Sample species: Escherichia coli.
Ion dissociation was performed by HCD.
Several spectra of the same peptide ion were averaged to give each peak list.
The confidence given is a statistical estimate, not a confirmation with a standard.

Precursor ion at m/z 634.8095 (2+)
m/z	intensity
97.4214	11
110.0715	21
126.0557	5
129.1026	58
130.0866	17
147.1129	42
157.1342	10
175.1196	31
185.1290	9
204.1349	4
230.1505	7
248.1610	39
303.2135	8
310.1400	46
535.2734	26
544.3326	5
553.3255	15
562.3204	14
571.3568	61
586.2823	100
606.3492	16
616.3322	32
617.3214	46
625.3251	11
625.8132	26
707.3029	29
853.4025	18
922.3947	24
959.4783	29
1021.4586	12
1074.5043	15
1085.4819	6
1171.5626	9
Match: PPN(+0.98)GGPADTNVTK [high]
Theoretical neutral mass: 1267.6044 Da
Share of listed intensity explained: 58%
Organism: Escherichia coli
Order not fixed by the main ion series: G4-D8, T9-N10
Fragment assignments:
129.1026  y1-H2O+
130.0866  y1-NH3+
147.1129  y1+
230.1505  y2-H2O+
248.1610  y2+
310.1400  b3+
562.3204  y5+
586.2823  y12++
625.8132  precursor-H2O++
707.3029  b8+
922.3947  b10+
959.4783  y10+
1021.4586  b11+
1074.5043  y11+
1171.5626  y12+